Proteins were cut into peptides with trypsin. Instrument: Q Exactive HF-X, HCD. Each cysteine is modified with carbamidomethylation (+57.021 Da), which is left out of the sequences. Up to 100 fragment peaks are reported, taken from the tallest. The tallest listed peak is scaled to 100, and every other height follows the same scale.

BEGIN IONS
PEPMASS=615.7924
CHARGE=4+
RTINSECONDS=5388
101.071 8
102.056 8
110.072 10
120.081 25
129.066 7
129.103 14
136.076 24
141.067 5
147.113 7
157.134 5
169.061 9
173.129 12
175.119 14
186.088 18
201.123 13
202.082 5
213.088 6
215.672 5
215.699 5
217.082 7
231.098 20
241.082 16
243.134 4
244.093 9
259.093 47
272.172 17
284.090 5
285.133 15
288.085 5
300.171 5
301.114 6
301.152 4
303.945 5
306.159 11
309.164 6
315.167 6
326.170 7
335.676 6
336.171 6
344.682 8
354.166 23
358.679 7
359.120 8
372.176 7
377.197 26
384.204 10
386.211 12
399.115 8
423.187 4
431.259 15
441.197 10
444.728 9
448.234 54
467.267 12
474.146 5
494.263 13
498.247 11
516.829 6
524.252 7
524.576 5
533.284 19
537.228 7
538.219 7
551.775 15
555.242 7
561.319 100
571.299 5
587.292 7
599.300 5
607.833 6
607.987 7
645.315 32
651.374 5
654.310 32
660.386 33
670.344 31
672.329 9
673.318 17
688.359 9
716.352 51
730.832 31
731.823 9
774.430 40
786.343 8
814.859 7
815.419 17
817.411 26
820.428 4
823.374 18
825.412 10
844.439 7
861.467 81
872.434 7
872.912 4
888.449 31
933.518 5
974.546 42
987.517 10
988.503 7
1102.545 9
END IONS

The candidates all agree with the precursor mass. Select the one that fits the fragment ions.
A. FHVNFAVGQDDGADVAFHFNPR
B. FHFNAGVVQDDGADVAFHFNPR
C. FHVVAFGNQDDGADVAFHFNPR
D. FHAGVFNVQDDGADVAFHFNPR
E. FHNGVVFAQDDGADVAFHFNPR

Candidate A, FHVNFAVGQDDGADVAFHFNPR. Ion matches (b and y): 25 for A, 18 for B, 19 for C, 18 for D and 18 for E.

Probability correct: 99%
Peak labels: 175.119 is y(1), 272.172 is y(2), 386.211 is y(3), 533.284 is y(4), 670.344 is y(5), 335.676 is y(5)^2+, 817.411 is y(6), 888.449 is y(7), 444.728 is y(7)^2+, 987.517 is y(8), 494.263 is y(8)^2+, 1102.545 is y(9), 551.775 is y(9)^2+, 587.292 is y(10)^2+, 673.318 is y(12)^2+, 730.832 is y(13)^2+, 823.374 is y(15)^2+, 872.912 is y(16)^2+, 285.133 is b(2), 384.204 is b(3), 498.247 is b(4), 645.315 is b(5), 716.352 is b(6), 358.679 is b(6)^2+, 815.419 is b(7), 786.343 is y(14)-NH3^2+, 814.859 is y(15)-NH3^2+, 688.359 is a(6), 244.093 is int DGA, 288.085 is int DDG, 301.114 is int GQD, 359.120 is int QDD, 101.071 is immonium Q, 110.072 is immonium H, 120.081 is immonium F